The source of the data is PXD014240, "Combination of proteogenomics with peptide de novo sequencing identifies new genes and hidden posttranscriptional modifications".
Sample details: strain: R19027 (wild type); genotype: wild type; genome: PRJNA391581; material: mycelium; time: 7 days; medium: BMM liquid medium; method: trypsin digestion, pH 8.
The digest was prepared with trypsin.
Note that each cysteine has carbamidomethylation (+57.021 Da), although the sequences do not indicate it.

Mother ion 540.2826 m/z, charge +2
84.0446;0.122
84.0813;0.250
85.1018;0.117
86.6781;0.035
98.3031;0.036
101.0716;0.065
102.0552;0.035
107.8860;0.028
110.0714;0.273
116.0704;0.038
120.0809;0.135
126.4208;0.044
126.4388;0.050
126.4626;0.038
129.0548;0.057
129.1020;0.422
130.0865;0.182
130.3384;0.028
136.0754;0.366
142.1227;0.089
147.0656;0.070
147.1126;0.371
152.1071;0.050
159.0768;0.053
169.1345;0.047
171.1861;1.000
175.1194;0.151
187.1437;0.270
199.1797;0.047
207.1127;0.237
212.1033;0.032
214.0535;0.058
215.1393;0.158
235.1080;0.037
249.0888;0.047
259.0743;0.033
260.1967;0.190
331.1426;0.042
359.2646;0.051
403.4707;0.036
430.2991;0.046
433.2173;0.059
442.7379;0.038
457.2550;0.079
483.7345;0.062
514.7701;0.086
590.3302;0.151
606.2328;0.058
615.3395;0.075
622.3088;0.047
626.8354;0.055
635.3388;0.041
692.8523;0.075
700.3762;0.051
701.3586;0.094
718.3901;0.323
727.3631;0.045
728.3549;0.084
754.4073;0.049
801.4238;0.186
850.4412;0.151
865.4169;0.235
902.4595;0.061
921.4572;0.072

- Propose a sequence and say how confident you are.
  {"LTM[+15.9949]QCAVLK": "99%"}

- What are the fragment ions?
  immonium Q-NH3 at 84.0446 | immonium K-NH3 at 84.0813 | immonium Q at 101.0716 | y1-H2O+ at 129.1020 | y1-NH3+ at 130.0865 | y1+ at 147.1126 | a2+ at 187.1437 | b2+ at 215.1393 | y2+ at 260.1967 | int. CAV at 331.1426 | y3+ at 359.2646 | y4+ at 430.2991 | y7++ at 433.2173 | y8++ at 483.7345 | y5+ at 590.3302 | y6-NH3+ at 701.3586 | y6+ at 718.3901 | y7-CH4SO+ at 801.4238 | y7+ at 865.4169

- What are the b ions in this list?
  b2.